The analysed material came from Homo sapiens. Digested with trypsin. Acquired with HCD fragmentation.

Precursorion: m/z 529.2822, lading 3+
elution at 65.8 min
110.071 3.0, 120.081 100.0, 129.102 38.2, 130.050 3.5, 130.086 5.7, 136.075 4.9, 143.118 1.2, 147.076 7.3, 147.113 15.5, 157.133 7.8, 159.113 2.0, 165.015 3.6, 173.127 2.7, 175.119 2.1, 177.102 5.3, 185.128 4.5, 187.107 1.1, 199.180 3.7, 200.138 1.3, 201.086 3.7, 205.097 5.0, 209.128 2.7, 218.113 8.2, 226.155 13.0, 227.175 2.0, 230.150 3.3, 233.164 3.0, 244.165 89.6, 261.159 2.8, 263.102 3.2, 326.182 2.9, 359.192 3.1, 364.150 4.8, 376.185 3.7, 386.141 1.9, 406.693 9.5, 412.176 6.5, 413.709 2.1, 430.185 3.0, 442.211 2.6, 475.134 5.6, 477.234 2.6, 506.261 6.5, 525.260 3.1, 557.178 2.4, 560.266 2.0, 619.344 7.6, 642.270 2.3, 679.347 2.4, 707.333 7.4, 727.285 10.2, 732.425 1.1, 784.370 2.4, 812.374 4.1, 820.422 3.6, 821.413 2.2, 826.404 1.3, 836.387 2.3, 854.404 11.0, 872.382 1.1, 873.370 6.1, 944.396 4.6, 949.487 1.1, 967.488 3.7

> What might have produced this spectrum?
FGGTKTDFLIFDPK
Estimated probability: 0.99

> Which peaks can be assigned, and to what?
120.081 (Imm-F), 129.102 (y_1-H2O), 130.086 (y_1-NH3), 147.113 (y_1), 177.102 (a_2), 199.180 (int LI-CO), 205.097 (b_2), 226.155 (y_2-H2O), 227.175 (int LI), 230.150 (int TK), 233.164 (int FL-CO), 244.165 (y_2), 261.159 (int FL), 263.102 (int DF), 359.192 (y_3), 364.150 (int TDF), 376.185 (int DFL), 477.234 (int TDFL), 506.261 (y_4), 619.344 (y_5), 707.333 (b_7), 732.425 (y_6), 826.404 (a_8), 836.387 (b_8-H2O), 854.404 (b_8), 967.488 (b_9)

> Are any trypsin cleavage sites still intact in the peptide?
The number of missed sites is 1: after K5.

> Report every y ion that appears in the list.
y1, y2, y3, y4, y5 and y6.

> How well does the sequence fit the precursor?
Using the theoretical m/z of 529.2802, one obtains an error of +3.8 ppm.